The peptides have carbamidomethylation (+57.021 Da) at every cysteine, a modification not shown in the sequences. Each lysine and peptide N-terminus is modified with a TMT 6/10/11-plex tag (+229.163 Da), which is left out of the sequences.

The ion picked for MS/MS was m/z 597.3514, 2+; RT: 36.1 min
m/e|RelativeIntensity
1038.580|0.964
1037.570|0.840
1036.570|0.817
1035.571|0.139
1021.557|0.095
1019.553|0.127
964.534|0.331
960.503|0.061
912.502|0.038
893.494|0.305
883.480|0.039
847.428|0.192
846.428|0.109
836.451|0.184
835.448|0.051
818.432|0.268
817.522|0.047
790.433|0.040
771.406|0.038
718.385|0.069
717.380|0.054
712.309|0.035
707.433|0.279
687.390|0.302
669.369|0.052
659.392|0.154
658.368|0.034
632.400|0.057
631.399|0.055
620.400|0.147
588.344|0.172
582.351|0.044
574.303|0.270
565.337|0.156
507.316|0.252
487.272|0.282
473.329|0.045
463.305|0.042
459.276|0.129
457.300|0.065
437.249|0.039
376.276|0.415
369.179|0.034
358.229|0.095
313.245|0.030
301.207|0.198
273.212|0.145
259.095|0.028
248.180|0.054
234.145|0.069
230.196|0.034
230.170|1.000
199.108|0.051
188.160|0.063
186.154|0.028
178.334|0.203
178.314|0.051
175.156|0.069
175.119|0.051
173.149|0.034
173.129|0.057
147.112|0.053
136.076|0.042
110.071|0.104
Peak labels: y1 = 376.276 | y2 = 507.316 | y3 = 620.400 | y4 = 707.433 | y6 = 893.494 | b1 = 301.207 | b2 = 358.229 | b3 = 487.272 | b4 = 574.303 | b5 = 687.390 | b6 = 818.432 | a1 = 273.212 | a3 = 459.276 | a5 = 659.392 | a6 = 790.433 | precursor-H2O++ = 588.344 | whole tag = 230.170
Likeliest peptide: AGESLMK
Match probability: 99%
Alternative assignments: -
Modifications: only the fixed ones | Chemical formula: C46[13C]8H94N10[15N]2O15S | Calculated mass: 1192.6891 Da | Mass error: -0.7 ppm | Explained intensity: 43% | Cleavages seen: 6 of 6 | Protein: Mediator of RNA polymerase II transcription subunit 22 (MED22, Q15528) | Protein's organism: Homo sapiens

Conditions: Species: Homo sapiens. Conditions of this sample: material: cultured cells. Proteins were digested with trypsin. Instrument and fragmentation method: Orbitrap Fusion Lumos, HCD.